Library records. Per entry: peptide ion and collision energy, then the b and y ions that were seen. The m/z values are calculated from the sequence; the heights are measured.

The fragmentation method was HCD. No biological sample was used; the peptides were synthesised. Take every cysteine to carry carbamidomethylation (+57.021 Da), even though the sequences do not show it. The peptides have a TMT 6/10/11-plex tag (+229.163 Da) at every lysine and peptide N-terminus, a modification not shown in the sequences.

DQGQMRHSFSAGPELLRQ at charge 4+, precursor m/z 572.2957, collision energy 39
<pre>
[147.076,488] [y1]
[303.178,151] [y2]
[345.197,1000] [b1]
[361.517,81] [b7^3]
[378.224,116] [y6^2]
[390.528,35] [b8^3]
[416.262,267] [y3]
[473.242,582] [b6^2]
[529.346,558] [y4]
[541.772,244] [b7^2]
[585.288,221] [b8^2]
[658.388,430] [y5]
[658.822,140] [b9^2]
[702.338,163] [b10^2]
[755.441,233] [y6]
[766.367,93] [b12^2]
[789.376,70] [b5]
[812.462,151] [y7]
[883.500,81] [y8]
</pre>

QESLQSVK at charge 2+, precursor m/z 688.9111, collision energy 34
<pre>
[358.229,500] [b1]
[376.276,1000] [y1]
[475.344,192] [y2]
[487.271,577] [b2]
[562.376,461] [y3]
[574.303,308] [b3]
[687.387,308] [b4]
[690.435,346] [y4]
[803.519,154] [y5]
[815.446,308] [b5]
[890.551,423] [y6]
[902.478,154] [b6]
[1001.547,231] [b7]
[1019.593,308] [y7]
</pre>

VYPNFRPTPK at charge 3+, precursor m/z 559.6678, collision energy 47
<pre>
[237.168,40] [y2^2]
[329.239,850] [b1]
[376.276,320] [y1]
[414.269,20] [y5^2]
[473.328,1000] [y2]
[487.803,20] [y6^2]
[492.302,830] [b2]
[503.787,20] [b6^2]
[574.376,90] [y3]
[589.355,20] [b3]
[593.351,70] [y8^2]
[671.429,240] [y4]
[674.882,30] [y9^2]
[703.398,210] [b4]
[850.466,50] [b5]
[1185.694,20] [y8]
</pre>